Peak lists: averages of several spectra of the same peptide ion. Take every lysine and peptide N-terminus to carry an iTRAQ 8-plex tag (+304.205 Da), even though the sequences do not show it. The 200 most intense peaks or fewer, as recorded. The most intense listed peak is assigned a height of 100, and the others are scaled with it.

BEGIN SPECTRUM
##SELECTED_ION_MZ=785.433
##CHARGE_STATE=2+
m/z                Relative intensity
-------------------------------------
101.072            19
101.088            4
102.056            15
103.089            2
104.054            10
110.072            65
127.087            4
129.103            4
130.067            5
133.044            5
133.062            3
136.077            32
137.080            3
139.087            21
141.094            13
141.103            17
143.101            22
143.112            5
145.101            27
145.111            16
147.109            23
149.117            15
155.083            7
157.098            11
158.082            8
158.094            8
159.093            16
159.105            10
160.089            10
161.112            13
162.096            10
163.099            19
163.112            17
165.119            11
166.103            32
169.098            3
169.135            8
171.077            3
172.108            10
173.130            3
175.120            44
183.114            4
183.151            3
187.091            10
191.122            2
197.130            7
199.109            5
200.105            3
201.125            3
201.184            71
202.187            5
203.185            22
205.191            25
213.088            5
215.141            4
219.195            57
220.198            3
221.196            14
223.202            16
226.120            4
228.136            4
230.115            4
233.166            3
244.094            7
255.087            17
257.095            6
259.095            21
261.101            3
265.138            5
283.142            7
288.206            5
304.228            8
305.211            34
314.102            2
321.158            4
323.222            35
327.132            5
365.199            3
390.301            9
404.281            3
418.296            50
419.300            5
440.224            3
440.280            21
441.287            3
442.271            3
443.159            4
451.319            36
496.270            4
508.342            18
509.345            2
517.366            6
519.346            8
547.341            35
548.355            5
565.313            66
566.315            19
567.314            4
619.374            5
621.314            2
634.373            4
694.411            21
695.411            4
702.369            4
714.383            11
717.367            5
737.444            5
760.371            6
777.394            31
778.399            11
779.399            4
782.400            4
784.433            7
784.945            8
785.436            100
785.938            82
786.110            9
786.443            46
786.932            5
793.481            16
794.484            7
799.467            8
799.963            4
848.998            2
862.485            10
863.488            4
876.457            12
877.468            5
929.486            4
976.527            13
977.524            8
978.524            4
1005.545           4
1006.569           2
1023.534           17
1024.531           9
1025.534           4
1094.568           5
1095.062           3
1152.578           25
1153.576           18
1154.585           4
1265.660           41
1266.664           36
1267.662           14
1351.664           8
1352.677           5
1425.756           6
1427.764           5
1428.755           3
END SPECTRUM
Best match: LEFVPDGGLYR 99%
Modifications: only the fixed ones; Matched intensity: 39%; Protein match: ABC transporter ATP-binding protein ModF (modF, P31060); Organism: Escherichia coli; Order not shown by the fragments: P5-D6, G7-Y10
Assignments: parent 2+ at 785.436 | parent 2+ M+1 at 785.938 | y(5) at 565.313 | b(1) at 418.296 | parent 2+ M+2 at 786.443 | y(1) at 175.120 | b(2) at 547.341 | tag ion at 305.211 | Imm-Y at 136.077 | y(7) at 777.394 | y(10) at 1152.578 | b(3) at 694.411 | y(5) M+1 at 566.315 | y(10) M+1 at 1153.576 | y(9) at 1023.534 | b(4) at 793.481 | Imm-E at 102.056 | y(8) at 876.457 | y(7) M+1 at 778.399 | y(9) M+1 at 1024.531 | a(1) at 390.301 | a(2) at 519.346 | y(1)-NH3 at 158.094 | b(4) M+1 at 794.484 | y(7)-NH3 at 760.371 | b(1) M+1 at 419.300 | internal-PDGG at 327.132 | parent 2+ M+3 at 786.932 | y(8) M+1 at 877.468 | y(2)-NH3 at 321.158 | internal-GGL at 228.136 | y(10) M+2 at 1154.585 | b(3) M+1 at 695.411 | y(7) M+2 at 779.399 | y(5) M+2 at 567.314 | y(9) M+2 at 1025.534 | Imm-Y M+1 at 137.080

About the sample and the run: The sample under study is from Escherichia coli. Fragmentation by HCD.